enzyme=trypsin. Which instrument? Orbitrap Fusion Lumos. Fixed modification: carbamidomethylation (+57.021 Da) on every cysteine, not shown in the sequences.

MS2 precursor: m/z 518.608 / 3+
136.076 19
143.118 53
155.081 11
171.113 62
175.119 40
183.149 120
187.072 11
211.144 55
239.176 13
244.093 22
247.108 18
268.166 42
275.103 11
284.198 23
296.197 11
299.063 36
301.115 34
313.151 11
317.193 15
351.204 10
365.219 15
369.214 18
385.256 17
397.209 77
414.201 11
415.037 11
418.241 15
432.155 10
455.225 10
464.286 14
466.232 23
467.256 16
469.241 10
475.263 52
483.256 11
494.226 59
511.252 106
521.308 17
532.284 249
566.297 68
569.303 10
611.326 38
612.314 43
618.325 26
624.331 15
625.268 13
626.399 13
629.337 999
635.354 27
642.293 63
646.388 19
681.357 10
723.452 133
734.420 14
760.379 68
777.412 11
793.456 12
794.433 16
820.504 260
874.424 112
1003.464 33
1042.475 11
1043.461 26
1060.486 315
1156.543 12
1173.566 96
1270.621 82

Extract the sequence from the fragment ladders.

With a charge of 3+, the precursor at m/z 518.608 amounts to 1552.802 Da as a neutral molecule.

We read the y series from the C-terminus, starting from water plus a proton (19.018):
y1 175.119: +156.101 = R
y3 317.193: +142.074 = tentatively A + A
y4 418.241: +101.048 = T
y5 475.263: +57.022 = G
y6 532.284: +57.021 = G
y7 629.337: +97.053 = P
y8 760.379: +131.042 = M
y9 874.424: +114.045 = N
y10 1003.464: +129.040 = E
y11 1060.486: +57.022 = G
y12 1173.566: +113.080 = L/I
y13 1270.621: +97.055 = P
MH+ minus the last y ion: 283.19 = residues not identified by this step

b ladder (N-terminus first), start = proton (1.007):
b2 171.113: +170.106 = a gap (could be A + V, or G + L/I, in either order)
b3 284.198: +113.085 = L/I

Putting the steps together: <gap 170.106>LPLGENMPGGT<gap 142.074>R. This is not a full sequence. L is written for L/I.

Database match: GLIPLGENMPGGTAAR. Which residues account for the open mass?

Gap 170.106 -> GL (170.106)
Gap 142.074 -> AA (142.074)
Its calculated mass is 1552.803 Da, and the precursor gives 1552.802.

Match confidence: confident
Peak assignments: 629.337 y7, 1060.486 y11, 532.284 y6, 183.149 int(IP-CO), 874.424 y9, 511.252 int(PLGEN), 1173.566 y12, 1270.621 y13, 397.209 int(PLGE), 760.379 y8, 642.293 int(PLGENM), 171.113 b2, 211.144 int(IP), 143.118 a2, 475.263 y5, 612.314 y7-NH3, 268.166 int(PLG), 175.119 y1, 611.326 y7-H2O, 301.115 int(GEN), 1003.464 y10, 1043.461 y11-NH3, 284.198 b3, 244.093 int(EN), 317.193 y3, 418.241 y4, 1156.543 y12-NH3, 777.412 b8-NH3, 1042.475 y11-H2O, 155.081 int(PG), 187.072 int(GE), 313.151 int(PGGT), 414.201 int(LGEN), 455.225 int(PGGTAA), 432.155 int(GENM)